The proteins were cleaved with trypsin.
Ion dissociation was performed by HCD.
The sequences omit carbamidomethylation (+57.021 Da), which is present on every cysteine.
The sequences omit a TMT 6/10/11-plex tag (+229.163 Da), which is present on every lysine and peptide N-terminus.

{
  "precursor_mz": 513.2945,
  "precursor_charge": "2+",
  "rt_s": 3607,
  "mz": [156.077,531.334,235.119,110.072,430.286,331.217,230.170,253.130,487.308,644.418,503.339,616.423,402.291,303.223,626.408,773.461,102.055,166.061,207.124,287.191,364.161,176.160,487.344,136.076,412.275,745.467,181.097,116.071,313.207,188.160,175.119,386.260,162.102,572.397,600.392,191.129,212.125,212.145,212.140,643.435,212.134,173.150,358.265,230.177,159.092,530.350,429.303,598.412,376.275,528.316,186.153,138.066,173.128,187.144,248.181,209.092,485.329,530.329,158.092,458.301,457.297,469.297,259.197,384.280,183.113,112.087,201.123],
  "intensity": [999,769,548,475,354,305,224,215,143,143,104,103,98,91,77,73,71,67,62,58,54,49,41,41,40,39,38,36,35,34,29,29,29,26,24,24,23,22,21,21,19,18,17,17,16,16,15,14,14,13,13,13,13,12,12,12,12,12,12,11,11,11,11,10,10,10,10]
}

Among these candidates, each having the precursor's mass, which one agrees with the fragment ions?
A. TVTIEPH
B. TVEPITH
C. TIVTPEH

It's A: TVTIEPH. How many b and y ions match? 7 for A, 3 for B and 3 for C.

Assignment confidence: near certain, 98%
Interpreted peaks: 102.055 = immonium E, 110.072 = immonium H, 138.066 = y1-H2O+, 156.077 = y1+, 173.128 = int(VT-CO), 183.113 = int(VT-H2O), 201.123 = int(VT), 230.170 = intact tag, 235.119 = y2-H2O+, 253.130 = y2+, 303.223 = a1+, 331.217 = b1+, 364.161 = y3-H2O+, 402.291 = a2+, 412.275 = b2-H2O+, 430.286 = b2+, 503.339 = a3+, 531.334 = b3+, 616.423 = a4+, 626.408 = b4-H2O+, 644.418 = b4+, 745.467 = a5+, 773.461 = b5+